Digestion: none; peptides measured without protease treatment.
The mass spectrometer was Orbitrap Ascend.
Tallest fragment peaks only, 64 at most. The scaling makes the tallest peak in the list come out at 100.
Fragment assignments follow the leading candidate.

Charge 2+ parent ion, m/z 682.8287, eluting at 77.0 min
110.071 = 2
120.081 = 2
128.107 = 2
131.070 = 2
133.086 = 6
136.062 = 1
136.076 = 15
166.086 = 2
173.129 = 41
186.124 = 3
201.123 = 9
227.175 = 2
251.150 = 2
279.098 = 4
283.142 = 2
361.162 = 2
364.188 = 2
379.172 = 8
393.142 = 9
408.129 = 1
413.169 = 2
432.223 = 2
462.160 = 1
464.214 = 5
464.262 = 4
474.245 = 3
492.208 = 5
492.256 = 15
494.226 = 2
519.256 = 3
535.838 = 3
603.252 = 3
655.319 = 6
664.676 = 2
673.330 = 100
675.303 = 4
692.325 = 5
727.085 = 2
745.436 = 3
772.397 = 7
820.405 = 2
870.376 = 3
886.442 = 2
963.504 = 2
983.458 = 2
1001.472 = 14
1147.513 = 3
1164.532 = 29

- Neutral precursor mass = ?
  First m/z − 1.00728, then × 2: 1363.643 Da.

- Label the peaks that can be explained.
  432.22 is y3+ +HLY | 519.26 is y4+ +S | 673.33 is y6+ +PG | 772.40 is y7+ +V | 886.44 is y8+ +N | 1001.47 is y9+ +D | 1164.53 is y10+ +Y | 201.12 is b2+ +SI | 364.19 is b3+ +Y | 692.33 is b6+ +DNV | 655.32 is y6-H2O+ | 983.46 is y9-H2O+ | 1147.51 is y10-NH3+ | 675.30 is b6-NH3+ | 173.13 is a2+ | 251.15 is int(HL) | 279.10 is int(YD) | 379.17 is int(PGSH) | 393.14 is int(YDN) | 492.21 is int(YDNV) | 492.26 is int(PGSHL) | 110.07 is H immonium | 136.08 is Y immonium

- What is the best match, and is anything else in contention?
  SIYDNVPGSHLY
Probability: 0.99

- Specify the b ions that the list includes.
  b2, b3 and b6.

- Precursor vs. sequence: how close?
  The deviation from the calculated m/z of 682.8277 is +1.5 ppm.

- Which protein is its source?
  StAR-related lipid transfer protein 13 (STARD13, Q9Y3M8), residues 457 to 468.